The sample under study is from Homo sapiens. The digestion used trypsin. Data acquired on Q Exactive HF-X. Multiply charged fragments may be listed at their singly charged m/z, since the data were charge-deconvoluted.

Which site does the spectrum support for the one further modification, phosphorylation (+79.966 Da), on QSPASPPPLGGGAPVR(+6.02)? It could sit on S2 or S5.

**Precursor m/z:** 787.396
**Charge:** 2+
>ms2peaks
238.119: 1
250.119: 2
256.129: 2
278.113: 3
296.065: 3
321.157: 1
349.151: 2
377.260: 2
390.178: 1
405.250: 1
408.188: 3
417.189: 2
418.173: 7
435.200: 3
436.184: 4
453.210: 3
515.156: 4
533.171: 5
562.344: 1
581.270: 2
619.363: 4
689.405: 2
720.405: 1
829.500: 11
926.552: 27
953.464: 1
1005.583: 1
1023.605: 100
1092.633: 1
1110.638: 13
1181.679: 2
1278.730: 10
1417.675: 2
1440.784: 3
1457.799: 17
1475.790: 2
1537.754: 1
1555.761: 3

The residue carrying it is S2: QS(+79.97)PASPPPLGGGAPVR(+6.02). Agreement with b2+ at 296.065, y12+ at 1110.638 and y14+ at 1278.730 is found for S2 but not for S5.

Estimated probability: 0.99
Peak assignments: 1023.61 (y11+), 926.55 (y10+), 1110.64 (y12+), 829.50 (y9+), 1278.73 (y14+), 533.17 (b5-H2O+), 619.36 (y7+), 296.07 (b2+), 453.21 (b5-H3PO4+), 1181.68 (y13+), 377.26 (y3+), 256.13 (int PAS), 238.12 (int PAS-H2O), 562.34 (y6+), 1092.63 (y12-H2O+), 405.25 (int PPPL)